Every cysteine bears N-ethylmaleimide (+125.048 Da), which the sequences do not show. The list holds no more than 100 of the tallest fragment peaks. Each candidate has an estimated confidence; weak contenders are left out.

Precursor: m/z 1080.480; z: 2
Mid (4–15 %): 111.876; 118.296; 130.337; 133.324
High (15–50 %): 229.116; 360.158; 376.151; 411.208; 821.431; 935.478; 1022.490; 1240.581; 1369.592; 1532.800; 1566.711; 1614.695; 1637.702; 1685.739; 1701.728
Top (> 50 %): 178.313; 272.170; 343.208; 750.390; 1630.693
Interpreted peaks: 272.170 y2 +PR | 343.208 y3 +A | 750.390 y6 +PFY | 821.431 y7 +A | 935.478 y8 +N | 1240.581 y11 +SMS | 1630.693 y15 | 1701.728 y16 +A | 229.116 b2 +DL | 360.158 b3 +M
Ranking:
1. DLMVAGGM[Oxidation]ESMSNAPFYAPR, fair, 80%
2. DLM[Oxidation]VAGGMESMSNAPFYAPR, speculative, 20%
Too few site-determining ions to place the modification firmly.

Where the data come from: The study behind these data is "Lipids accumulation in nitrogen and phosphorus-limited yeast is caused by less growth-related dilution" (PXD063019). The study's record names Yarrowia lipolytica and Rhodotorula toruloides. Sample details: strain: IFO0880; material: cells; method: label-free data-dependent acquisition, Orbitrap Fusion Lumos. Protease: trypsin. Tandem mass spectra were obtained by HCD.